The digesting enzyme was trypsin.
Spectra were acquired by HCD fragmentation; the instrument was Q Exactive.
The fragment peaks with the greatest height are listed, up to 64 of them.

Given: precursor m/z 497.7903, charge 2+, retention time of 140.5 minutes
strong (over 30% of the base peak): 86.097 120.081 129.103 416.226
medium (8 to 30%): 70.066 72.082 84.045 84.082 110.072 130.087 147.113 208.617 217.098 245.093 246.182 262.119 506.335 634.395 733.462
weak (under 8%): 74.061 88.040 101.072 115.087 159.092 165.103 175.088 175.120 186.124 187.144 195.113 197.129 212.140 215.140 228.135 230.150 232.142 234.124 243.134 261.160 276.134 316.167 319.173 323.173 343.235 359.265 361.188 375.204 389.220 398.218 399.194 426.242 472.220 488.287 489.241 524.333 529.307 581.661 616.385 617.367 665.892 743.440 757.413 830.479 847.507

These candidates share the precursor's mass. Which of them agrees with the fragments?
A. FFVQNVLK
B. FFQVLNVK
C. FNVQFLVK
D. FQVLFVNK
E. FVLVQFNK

C, that is, FNVQFLVK.

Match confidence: confident
Peak assignments: 72.082 is imm. V, 84.045 is imm. Q-NH3, 84.082 is imm. K-NH3, 86.097 is imm. L/I, 101.072 is imm. Q, 120.081 is imm. F, 129.103 is y1-H2O, 130.087 is y1-NH3, 147.113 is y1, 228.135 is internal VQ, 234.124 is a2, 245.093 is b2-NH3, 246.182 is y2, 261.160 is internal FL, 262.119 is b2, 276.134 is internal QF, 359.265 is y3, 361.188 is b3, 375.204 is internal VQF, 389.220 is internal QFL, 472.220 is b4-NH3, 488.287 is internal VQFL, 506.335 is y4, 617.367 is y5-NH3, 634.395 is y5, 733.462 is y6, 830.479 is y7-NH3, 847.507 is y7